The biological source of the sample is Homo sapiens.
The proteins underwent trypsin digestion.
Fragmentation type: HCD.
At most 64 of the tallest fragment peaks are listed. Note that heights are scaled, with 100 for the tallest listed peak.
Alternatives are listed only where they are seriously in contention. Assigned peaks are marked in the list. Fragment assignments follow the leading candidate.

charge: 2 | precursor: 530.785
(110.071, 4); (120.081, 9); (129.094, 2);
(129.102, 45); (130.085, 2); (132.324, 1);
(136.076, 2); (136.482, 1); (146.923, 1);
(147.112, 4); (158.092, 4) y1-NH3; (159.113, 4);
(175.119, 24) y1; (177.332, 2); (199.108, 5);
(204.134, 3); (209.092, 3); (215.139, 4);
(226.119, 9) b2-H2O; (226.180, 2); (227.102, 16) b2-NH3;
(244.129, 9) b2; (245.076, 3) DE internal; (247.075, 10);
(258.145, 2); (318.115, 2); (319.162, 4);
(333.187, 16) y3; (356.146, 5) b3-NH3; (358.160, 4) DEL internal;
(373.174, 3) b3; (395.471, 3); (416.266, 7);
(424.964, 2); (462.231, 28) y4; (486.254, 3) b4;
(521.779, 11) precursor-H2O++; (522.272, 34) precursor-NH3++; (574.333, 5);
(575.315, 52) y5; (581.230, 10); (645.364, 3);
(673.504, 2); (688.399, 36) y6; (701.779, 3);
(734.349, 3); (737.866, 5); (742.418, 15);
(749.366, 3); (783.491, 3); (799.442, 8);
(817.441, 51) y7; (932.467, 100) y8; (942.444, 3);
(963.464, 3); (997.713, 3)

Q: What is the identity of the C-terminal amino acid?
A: R, arginine.

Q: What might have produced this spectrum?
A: KDELLESAR, secure

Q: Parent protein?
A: Poly [ADP-ribose] polymerase tankyrase-2 (TNKS2, Q9H2K2), residues 178 to 186.

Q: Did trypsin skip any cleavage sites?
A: Missed cleavages: 1; C-terminal to K1.

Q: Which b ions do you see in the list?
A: b2, b3 and b4.